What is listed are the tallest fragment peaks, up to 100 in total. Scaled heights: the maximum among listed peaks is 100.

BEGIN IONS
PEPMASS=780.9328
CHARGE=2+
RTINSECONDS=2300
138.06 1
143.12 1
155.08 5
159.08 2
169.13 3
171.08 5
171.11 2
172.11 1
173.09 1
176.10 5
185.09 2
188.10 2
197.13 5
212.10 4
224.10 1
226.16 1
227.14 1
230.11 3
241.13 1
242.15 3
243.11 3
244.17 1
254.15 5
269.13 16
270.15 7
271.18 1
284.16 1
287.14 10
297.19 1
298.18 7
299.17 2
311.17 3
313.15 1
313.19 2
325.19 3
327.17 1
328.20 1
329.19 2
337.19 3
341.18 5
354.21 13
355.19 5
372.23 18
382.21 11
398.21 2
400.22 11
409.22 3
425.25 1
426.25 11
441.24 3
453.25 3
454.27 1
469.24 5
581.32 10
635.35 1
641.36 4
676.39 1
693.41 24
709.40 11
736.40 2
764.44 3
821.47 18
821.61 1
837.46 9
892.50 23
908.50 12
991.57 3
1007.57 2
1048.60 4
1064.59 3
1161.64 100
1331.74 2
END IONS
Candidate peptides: {"GATGLP[Oxidation]GVAGAPGLPGPR": "70%"}
Precursor neutral mass: 1559.851 Da
Interpreted peaks: 143.12 int(GL-CO) | 155.08 int(PG) | 159.08 int(TG) | 171.08 int(P[Oxidation]G) | 171.11 int(GL) | 173.09 int(AT) | 212.10 b3-H2O | 227.14 int(LP[Oxidation]) | 230.11 b3 | 269.13 b4-H2O | 270.15 int(P[Oxidation]GV) | 284.16 int(GLP[Oxidation]) | 287.14 b4 | 299.17 int(VAGA) | 325.19 int(GLPG) | 341.18 int(GLP[Oxidation]G) | 372.23 a5 | 382.21 b5-H2O | 398.21 int(P[Oxidation]GVAG) | 400.22 b5 | 409.22 y4-NH3 | 426.25 y4 | 469.24 int(P[Oxidation]GVAGA) | 581.32 y13(2+) | 676.39 y7-NH3 | 693.41 y7 | 764.44 y8 | 821.47 y9 | 892.50 y10 | 991.57 y11 | 1048.60 y12 | 1161.64 y13 | 1331.74 y15

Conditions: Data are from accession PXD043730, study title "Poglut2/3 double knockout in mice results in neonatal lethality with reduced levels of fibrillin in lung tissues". The sample originates from Mus musculus. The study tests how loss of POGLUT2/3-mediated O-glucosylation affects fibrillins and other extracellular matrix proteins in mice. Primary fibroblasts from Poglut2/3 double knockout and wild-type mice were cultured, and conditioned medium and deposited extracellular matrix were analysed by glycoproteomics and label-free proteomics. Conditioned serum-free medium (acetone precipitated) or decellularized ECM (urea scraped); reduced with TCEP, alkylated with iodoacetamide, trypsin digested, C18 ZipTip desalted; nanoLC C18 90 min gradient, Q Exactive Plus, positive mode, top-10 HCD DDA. Peptides were produced with trypsin as the protease. Frag. method: HCD.